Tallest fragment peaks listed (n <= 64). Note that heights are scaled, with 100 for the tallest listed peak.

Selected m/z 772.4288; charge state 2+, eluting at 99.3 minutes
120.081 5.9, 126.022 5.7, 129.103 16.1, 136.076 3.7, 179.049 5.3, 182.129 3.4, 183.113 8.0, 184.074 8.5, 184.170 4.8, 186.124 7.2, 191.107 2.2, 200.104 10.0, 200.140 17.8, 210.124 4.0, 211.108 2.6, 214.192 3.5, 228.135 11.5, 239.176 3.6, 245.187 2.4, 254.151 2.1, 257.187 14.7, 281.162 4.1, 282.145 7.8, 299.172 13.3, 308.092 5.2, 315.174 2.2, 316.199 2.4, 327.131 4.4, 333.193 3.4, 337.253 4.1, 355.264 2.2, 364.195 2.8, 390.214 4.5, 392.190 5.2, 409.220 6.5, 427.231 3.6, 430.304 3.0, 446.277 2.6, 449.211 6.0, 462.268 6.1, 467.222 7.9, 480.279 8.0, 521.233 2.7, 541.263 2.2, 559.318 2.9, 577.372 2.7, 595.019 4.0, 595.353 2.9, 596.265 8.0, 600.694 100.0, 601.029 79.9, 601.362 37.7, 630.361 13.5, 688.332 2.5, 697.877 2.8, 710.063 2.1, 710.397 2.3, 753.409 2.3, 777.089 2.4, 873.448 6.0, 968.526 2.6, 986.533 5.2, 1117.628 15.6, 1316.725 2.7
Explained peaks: 200.140 (a2) | 1117.628 (y11) | 299.172 (b3) | 228.135 (b2) | 282.145 (b3-NH3) | 409.220 (b4-H2O) | 120.081 (imm. F) | 281.162 (b3-H2O) | 210.124 (b2-H2O) | 427.231 (b4) | 430.304 (y4) | 559.318 (y11++) | 697.877 (b14-H2O++) | 577.372 (y5) | 1316.725 (y13) | 211.108 (b2-NH3) | 245.187 (y2)
Rank 1: QVAQPGGDTIFGKII
How sure: strong
Modifications: none | Formula: C70H114N18O21 | Monoisotopic mass: 1542.8406 Da | Mass error: +1.6 ppm | Explained intensity: 20% | Bonds covered: 6 of 14 | From protein: Adenosine 5'-monophosphoramidase HINT1 (Hint1, P70349) | Position in protein: 9-23 | Protein's organism: Mus musculus | Residues whose order the peaks leave open: Q1-V2, P5-I10, G12-K13

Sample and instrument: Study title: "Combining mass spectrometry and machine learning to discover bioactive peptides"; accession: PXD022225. Organism(s): Mus musculus. Peptidome map of seven metabolically active mouse tissues (liver, muscle, ileum, brain, pancreas, epididymal and subcutaneous fat) from four diabetes-research mouse groups: leptin receptor-deficient db/db versus db/+ on C57BL/KS, and C57BL/6J on low-fat versus high-fat diet, with 12 animals per group. The data were used to train a machine learning model that ranks candidate bioactive peptides, some of which were then tested for function. No protease was added before measurement. Tandem mass spectra were obtained by HCD.